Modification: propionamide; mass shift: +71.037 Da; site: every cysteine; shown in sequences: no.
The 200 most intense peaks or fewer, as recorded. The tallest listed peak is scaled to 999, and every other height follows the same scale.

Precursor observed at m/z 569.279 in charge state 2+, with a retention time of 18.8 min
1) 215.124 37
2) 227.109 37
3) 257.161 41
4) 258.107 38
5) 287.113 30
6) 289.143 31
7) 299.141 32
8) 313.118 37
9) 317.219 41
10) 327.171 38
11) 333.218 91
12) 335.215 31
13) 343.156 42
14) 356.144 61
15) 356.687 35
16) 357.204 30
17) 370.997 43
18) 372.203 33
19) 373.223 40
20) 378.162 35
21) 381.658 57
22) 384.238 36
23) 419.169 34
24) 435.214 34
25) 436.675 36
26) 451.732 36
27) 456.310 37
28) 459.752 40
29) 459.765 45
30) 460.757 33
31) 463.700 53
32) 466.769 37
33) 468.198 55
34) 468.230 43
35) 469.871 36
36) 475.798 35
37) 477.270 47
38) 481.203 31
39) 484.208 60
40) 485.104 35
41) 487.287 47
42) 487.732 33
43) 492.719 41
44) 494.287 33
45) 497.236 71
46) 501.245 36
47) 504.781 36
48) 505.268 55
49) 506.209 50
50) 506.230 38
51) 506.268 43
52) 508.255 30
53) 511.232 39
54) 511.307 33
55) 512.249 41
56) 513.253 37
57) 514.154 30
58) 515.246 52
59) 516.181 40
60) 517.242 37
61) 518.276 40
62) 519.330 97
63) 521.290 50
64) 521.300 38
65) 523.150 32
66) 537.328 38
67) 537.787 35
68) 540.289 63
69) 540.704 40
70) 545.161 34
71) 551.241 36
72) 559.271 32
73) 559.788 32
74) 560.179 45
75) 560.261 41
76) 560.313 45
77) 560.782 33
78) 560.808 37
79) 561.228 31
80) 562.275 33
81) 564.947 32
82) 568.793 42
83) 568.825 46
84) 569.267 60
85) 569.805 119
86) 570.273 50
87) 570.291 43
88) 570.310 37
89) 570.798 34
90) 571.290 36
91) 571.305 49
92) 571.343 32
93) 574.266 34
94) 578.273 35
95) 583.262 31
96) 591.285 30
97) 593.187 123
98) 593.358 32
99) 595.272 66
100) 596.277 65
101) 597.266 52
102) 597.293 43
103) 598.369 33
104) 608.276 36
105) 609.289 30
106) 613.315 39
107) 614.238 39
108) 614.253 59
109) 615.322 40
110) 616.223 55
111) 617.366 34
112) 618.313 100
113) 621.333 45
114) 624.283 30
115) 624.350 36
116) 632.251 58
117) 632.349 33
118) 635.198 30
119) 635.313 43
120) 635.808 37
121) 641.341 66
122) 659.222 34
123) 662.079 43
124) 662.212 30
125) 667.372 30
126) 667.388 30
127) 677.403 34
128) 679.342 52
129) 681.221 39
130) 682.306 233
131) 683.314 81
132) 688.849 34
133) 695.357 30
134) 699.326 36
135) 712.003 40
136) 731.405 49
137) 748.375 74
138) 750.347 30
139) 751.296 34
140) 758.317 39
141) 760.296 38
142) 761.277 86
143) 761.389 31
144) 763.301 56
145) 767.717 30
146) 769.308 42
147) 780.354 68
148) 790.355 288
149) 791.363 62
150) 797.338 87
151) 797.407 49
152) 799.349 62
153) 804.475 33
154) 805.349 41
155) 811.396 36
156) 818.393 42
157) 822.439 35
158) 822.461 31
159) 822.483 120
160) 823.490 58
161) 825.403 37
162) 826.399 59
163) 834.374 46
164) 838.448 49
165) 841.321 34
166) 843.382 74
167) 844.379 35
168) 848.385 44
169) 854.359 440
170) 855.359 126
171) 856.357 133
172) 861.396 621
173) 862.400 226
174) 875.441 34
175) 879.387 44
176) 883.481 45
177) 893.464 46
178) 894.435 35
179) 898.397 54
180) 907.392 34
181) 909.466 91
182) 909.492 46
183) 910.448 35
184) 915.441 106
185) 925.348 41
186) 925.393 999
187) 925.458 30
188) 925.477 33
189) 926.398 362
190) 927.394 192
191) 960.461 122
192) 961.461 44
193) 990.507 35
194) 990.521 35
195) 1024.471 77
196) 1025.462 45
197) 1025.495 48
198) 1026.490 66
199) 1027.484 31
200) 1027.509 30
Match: LVAGDSM(+15.99)DSVK, 0.99
PTMs: oxidation on M7 | Elemental formula: C46H80N12O19S | Calculated mass: 1136.5383 Da | Intensity explained: 37% | Bond coverage: 7 of 10 | Protein: AP-2 complex subunit alpha-1 (AP2A1, O95782) | Observed mass: 1136.543 Da | Specificity: one end was not made by the enzyme
Assigned peaks: 333.218 -> y(3), 419.169 -> y(8)-NH3++, 560.261 -> precursor-H2O++, 595.272 -> y(5), 618.313 -> y(6)-CH4SO, 682.306 -> y(6), 683.314 -> y(6) isotope, 790.355 -> y(8)-CH4SO, 791.363 -> y(8)-CH4SO isotope, 797.338 -> y(7), 805.349 -> b(8), 854.359 -> y(8), 855.359 -> y(8) isotope, 856.357 -> y(8) 2nd isotope, 861.396 -> y(9)-CH4SO, 862.400 -> y(9)-CH4SO isotope, 907.392 -> y(9)-H2O, 925.393 -> y(9), 926.398 -> y(9) isotope, 927.394 -> y(9) 2nd isotope, 960.461 -> y(10)-CH4SO, 961.461 -> y(10)-CH4SO isotope, 1024.471 -> y(10)

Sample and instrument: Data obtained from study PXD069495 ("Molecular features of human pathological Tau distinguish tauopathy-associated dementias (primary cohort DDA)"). organism=Homo sapiens. Proteolysis was carried out with trypsin. Which instrument? timsTOF Pro.